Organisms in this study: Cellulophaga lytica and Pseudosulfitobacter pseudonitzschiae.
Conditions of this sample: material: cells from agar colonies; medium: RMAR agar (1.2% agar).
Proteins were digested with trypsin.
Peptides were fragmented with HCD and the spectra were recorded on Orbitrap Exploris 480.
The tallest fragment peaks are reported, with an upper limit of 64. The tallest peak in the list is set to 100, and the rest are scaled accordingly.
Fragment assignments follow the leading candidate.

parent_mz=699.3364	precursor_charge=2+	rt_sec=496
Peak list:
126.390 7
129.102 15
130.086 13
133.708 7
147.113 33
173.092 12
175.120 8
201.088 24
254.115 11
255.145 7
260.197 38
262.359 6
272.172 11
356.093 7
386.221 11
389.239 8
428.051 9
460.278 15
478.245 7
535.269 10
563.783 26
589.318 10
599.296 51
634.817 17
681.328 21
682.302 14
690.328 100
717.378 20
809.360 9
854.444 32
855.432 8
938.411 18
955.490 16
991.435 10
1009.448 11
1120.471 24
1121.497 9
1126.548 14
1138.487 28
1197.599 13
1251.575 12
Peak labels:
147.113 y1
260.197 y2
389.239 y3
460.278 y4
589.318 y5
717.378 y6
854.444 y7
955.490 y8
478.245 y8^2
535.269 y9^2
1126.548 y10
563.783 y10^2
1197.599 y11
599.296 y11^2
634.817 y12^2
201.088 b2
809.360 b8
938.411 b9
1009.448 b10
1138.487 b11
1251.575 b12
129.102 y1-H2O
130.086 y1-NH3
254.115 b3-H2O
991.435 b10-H2O
1120.471 b11-H2O
173.092 a2
690.328 precursor-H2O^2
Suggested sequence: EAAGNTHQEAELK 99%
Chemical formula: C57H92N18O23
Calculated monoisotopic mass: 1396.6583 Da
Precursor mass error: -0.0 ppm
Explained intensity: 83%
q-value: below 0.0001
From protein: Butyryl-CoA dehydrogenase (Celly_2543, F0RIL6)
Location: 342-354
Residues whose order the peaks leave open: none